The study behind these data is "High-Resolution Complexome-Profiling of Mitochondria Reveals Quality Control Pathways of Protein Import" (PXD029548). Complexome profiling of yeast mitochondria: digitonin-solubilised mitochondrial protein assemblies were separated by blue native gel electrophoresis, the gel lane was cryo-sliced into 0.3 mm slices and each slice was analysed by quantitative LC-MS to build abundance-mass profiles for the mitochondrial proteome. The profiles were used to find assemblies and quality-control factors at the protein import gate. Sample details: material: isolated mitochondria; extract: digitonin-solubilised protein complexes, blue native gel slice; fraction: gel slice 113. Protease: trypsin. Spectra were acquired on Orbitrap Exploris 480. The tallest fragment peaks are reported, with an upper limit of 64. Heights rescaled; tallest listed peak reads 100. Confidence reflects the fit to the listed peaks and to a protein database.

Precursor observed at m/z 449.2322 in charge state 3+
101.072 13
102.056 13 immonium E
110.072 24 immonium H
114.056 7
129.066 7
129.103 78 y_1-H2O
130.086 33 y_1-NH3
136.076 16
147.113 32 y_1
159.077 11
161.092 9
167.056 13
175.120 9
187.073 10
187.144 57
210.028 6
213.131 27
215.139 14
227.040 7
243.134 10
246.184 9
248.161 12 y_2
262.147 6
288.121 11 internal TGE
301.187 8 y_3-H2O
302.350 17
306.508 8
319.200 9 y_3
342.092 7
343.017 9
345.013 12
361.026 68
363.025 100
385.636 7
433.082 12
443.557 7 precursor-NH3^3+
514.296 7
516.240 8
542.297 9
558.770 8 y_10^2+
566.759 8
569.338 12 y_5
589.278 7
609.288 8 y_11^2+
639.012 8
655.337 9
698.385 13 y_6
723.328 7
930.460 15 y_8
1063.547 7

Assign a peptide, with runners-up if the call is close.
KTGETMEHIATK - 0.99

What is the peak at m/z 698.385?
m/z 698.385: y_6, the last 6 residues (EHIATK), charge 1+.

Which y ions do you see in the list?
y1, y2, y3, y5, y6, y8, y10 and y11.